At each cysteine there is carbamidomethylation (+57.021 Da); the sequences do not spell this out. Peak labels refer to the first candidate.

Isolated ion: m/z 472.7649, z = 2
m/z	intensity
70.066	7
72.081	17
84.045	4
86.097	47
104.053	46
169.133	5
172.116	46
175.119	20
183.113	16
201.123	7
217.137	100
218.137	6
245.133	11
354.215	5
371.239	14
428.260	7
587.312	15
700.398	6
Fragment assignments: 175.12 [y1] | 371.24 [y3] | 587.31 [y5] | 700.40 [y6] | 245.13 [b2] | 354.22 [y3-NH3] | 217.14 [a2] | 70.07 [immonium P] | 72.08 [immonium V] | 86.10 [immonium L/I] | 104.05 [immonium M]
Best candidate: MLLDTPVR (secure, 98%)
Modifications: none
Precursor mass error: -0.9 ppm
Backbone bonds with an ion: 4 of 7
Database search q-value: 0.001
Measured neutral mass: 943.515 Da
Order not fixed by the main ion series: M1-L2, D4-T5, P6-V7

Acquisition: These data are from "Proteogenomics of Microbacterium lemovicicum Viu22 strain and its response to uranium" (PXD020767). The sample was obtained from Microbacterium sp. LEw-1055. Experimental condition: strain: Viu22. Proteolysis was carried out with trypsin. For these measurements the instrument was Q Exactive HF.